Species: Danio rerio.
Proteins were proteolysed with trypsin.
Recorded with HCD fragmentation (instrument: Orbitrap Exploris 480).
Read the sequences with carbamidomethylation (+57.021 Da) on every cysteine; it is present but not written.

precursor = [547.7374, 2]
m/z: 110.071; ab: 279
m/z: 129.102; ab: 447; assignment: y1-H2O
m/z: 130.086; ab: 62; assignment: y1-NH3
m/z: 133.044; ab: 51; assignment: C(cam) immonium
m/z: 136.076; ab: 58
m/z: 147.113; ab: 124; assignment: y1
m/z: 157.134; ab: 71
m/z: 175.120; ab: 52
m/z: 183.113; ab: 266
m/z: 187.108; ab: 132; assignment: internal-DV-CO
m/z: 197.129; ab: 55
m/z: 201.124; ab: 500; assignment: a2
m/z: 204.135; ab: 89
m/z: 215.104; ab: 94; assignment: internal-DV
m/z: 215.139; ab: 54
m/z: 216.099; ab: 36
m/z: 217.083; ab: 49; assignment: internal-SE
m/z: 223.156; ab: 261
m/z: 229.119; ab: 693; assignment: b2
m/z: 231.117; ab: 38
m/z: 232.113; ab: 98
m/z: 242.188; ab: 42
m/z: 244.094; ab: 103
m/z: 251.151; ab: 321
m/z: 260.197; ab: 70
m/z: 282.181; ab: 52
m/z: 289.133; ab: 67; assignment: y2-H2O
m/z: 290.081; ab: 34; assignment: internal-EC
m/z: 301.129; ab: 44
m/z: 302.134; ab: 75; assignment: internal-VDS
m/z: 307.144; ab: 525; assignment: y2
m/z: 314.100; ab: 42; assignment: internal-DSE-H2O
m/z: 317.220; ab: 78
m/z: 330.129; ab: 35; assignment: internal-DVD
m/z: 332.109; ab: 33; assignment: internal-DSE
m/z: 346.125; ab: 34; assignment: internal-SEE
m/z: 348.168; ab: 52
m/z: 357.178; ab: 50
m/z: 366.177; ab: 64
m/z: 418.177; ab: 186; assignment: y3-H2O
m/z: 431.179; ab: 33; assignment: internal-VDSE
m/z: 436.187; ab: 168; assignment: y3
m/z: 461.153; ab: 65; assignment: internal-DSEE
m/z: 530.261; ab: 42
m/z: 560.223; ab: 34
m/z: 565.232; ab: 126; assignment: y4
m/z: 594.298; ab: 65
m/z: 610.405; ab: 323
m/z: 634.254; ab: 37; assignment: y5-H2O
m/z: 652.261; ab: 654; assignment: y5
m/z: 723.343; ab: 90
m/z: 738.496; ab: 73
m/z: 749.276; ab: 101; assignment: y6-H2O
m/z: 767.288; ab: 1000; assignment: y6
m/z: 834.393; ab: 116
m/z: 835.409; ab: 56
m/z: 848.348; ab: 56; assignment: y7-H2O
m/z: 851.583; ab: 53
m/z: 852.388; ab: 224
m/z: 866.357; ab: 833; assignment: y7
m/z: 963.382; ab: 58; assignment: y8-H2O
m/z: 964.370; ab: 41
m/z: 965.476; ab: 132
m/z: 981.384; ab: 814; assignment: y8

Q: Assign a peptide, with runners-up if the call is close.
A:
- LDVDSEECK	0.99
Apparently also in the isolation window: KLEEAFNSR [z=2] - y1 175.120, b2 242.188, y5 594.298, y6 723.343, y7 852.388, y8 965.476